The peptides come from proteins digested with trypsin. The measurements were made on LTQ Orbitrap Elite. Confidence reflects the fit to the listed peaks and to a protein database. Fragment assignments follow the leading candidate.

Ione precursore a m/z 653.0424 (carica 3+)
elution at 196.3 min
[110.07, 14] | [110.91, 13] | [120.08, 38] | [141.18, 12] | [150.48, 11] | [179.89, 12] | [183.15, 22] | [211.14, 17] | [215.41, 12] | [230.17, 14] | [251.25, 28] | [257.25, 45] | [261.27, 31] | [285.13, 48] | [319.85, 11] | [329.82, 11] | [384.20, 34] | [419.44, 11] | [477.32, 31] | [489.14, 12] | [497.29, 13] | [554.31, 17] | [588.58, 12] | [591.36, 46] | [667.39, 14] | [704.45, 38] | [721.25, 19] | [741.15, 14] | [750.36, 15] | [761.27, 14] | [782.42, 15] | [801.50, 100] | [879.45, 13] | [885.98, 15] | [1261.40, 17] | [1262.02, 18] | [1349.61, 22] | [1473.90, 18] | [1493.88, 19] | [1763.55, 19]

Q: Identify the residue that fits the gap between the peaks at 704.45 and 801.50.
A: Subtraction gives 97.05, which matches the residue mass of proline (P) (97.05).

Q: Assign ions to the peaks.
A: y2+ (477.32), y3+ (591.36), y4+ (704.45), y5+ (801.50), b2+ (285.13), b3+ (384.20), b4+ (497.29), b5+ (554.31), b6+ (667.39), b7+ (782.42), internal-IP-CO (183.15), internal-IP (211.14), immonium H (110.07), immonium F (120.08), intact tag (230.17)

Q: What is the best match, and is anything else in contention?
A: FHVLGIDFNIPLNTK[TMT6plex] (0.99)

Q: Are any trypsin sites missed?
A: None were missed.